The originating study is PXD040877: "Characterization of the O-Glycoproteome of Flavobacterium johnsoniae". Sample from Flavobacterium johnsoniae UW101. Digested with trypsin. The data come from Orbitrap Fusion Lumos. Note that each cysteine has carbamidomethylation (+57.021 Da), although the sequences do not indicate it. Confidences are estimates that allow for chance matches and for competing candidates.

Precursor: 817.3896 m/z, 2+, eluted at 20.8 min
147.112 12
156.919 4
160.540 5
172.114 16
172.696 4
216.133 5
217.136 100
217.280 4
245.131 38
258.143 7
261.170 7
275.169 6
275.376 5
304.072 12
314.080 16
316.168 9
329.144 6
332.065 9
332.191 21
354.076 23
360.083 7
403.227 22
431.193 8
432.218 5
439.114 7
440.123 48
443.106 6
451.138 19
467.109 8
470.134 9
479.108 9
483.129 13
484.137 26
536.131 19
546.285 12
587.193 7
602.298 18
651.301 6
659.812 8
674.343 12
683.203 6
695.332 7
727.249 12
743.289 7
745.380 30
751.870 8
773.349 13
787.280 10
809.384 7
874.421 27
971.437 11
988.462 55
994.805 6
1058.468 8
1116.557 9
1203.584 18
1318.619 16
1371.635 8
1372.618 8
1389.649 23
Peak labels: 147.112 (y1), 216.133 (internal SK), 217.136 (a2), 245.131 (b2), 258.143 (y2-NH3), 275.169 (y2), 316.168 (b3), 329.144 (internal EAQ), 332.191 (y3), 403.227 (y4), 431.193 (b4), 546.285 (y5), 602.298 (y11(2+)), 651.301 (y12-NH3(2+)), 659.812 (y12(2+)), 674.343 (y6), 695.332 (y13(2+)), 745.380 (y7), 751.870 (y14(2+)), 874.421 (y8), 971.437 (y9-NH3), 988.462 (y9), 1116.557 (y10), 1203.584 (y11), 1318.619 (y12), 1371.635 (y13-H2O), 1372.618 (y13-NH3), 1389.649 (y13)
Possible sequences:
1. MIADSKNEAQE[+14.0157]AGQK: 90%
PTMs: methylation on E11; Molecular formula: C66H112N20O26S; Monoisotopic mass: 1632.7777 Da; Mass error: -8.0 ppm